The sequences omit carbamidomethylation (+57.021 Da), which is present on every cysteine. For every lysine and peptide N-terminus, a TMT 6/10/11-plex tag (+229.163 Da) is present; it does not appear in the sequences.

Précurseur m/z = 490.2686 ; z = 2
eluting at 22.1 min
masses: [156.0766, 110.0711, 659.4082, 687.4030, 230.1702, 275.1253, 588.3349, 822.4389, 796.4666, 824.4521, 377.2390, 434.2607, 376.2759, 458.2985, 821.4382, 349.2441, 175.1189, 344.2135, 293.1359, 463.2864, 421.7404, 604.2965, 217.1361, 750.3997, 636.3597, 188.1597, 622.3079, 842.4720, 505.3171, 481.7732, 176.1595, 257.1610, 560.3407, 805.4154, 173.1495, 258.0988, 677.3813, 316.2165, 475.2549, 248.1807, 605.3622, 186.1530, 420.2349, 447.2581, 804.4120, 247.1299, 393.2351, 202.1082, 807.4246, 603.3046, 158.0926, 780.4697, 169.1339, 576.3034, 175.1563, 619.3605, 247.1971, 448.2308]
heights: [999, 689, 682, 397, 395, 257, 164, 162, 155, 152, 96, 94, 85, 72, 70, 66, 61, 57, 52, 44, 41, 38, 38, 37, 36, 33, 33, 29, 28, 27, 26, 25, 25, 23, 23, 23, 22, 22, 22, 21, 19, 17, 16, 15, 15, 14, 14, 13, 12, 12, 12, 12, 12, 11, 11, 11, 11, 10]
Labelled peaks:
| m/z | ion |
|---|---|
| 156.0766 | y1 +H |
| 293.1359 | y2 +H |
| 603.3046 | y6 |
| 377.2390 | b1 +F |
| 434.2607 | b2 +G |
| 588.3349 | b4 +GP |
| 687.4030 | b5 +V |
| 275.1253 | y2-H2O |
| 349.2441 | a1 |
| 463.2864 | a3 |
| 560.3407 | a4 |
| 659.4082 | a5 |
| 110.0711 | imm H |
| 230.1702 | tag ion |
Best candidate: FGGPVHH
Confidence: 95%
Error: -1.2 ppm | Bond coverage: 5 of 6 | Precursor neutral mass: 978.523 Da | Peptide ends: one end was not made by the enzyme

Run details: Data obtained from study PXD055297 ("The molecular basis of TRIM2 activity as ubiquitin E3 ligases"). Organisms in this study: Homo sapiens and Mus musculus. Sample conditions: method: TMT isobaric labelling, high pH reversed-phase fractionation, nanoLC-MS/MS DDA; fraction: fraction 11. Proteolysis: trypsin. Fragmentation mode: HCD.